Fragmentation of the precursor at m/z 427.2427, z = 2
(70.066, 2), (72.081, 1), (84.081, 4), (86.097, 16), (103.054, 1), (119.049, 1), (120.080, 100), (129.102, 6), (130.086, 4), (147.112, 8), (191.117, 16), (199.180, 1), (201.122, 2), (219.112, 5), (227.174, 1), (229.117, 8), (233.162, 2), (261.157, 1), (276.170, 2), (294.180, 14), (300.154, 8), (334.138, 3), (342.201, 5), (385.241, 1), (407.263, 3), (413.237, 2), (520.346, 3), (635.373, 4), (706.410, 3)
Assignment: FADLLFK [0.99]
Modified residues: none | Chemical formula: C43H64N8O10 | Mass error: -4.3 ppm | Matched intensity: 97% | Backbone bonds with an ion: 6 of 6 | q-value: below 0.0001 | Protein: Polymerase nucleotidyl transferase domain-containing protein (NITMOv2_1696, A0A0K2GAX1) | Position in protein: 245-251 | Residues whose order the peaks leave open: none
Peak annotations: imm. K-17 at 84.081, imm. L/I at 86.097, imm. F at 120.080, y1-18 at 129.102, y1-17 at 130.086, y1 at 147.112, a2 at 191.117, int(LL-28) at 199.180, int(DL-28) at 201.122, b2 at 219.112, int(LL) at 227.174, int(DL) at 229.117, int(LF-28) at 233.162, int(LF) at 261.157, y2-18 at 276.170, y2 at 294.180, int(ADL) at 300.154, b3 at 334.138, int(DLL) at 342.201, y3 at 407.263, int(ADLL) at 413.237, y4 at 520.346, y5 at 635.373, y6 at 706.410

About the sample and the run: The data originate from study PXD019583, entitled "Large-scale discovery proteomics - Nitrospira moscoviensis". The sample is from Nitrospira moscoviensis. Recorded for this sample: run type: fraction series; strain: M-1; genome: NZ_CP011801.1; material: cells; medium: NOB mineral salts medium with nitrite; setting: membrane bioreactor, steady state; extract: soluble protein fraction, high pH reversed-phase fractionated; fraction: high pH fraction 6. The protease here was trypsin. These spectra were measured on Q Exactive.